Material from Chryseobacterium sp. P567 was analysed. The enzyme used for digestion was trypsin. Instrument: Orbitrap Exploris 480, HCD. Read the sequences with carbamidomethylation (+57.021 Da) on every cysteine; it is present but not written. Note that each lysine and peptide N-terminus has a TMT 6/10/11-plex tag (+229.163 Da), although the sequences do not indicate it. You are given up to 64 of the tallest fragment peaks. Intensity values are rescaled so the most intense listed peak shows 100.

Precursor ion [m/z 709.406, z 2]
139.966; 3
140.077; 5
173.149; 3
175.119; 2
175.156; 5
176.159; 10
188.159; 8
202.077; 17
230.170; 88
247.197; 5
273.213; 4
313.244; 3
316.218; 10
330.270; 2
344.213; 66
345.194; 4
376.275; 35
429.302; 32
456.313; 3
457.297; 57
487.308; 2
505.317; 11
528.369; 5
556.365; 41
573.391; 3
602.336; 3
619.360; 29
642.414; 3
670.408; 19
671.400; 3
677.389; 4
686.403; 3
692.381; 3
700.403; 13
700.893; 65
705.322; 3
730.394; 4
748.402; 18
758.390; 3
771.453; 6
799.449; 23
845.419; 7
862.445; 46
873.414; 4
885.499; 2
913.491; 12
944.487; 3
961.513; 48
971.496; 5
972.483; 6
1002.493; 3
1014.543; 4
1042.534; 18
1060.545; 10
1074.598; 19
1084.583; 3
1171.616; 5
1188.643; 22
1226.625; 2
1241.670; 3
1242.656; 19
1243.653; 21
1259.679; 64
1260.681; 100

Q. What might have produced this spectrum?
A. NIVNENEK [99%]

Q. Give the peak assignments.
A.
- 230.17: whole tag
- 316.22: a1
- 344.21: b1
- 376.28: y1
- 429.30: a2
- 457.30: b2
- 487.31: y2-H2O
- 505.32: y2
- 528.37: a3
- 556.37: b3
- 602.34: y3-NH3
- 619.36: y3
- 642.41: a4
- 670.41: b4
- 700.40: precursor-H2O(2+)
- 700.89: precursor-NH3(2+)
- 730.39: y4-H2O
- 748.40: y4
- 771.45: a5
- 799.45: b5
- 845.42: y5-NH3
- 862.45: y5
- 885.50: a6
- 913.49: b6
- 944.49: y6-NH3
- 961.51: y6
- 1014.54: a7
- 1042.53: b7
- 1074.60: y7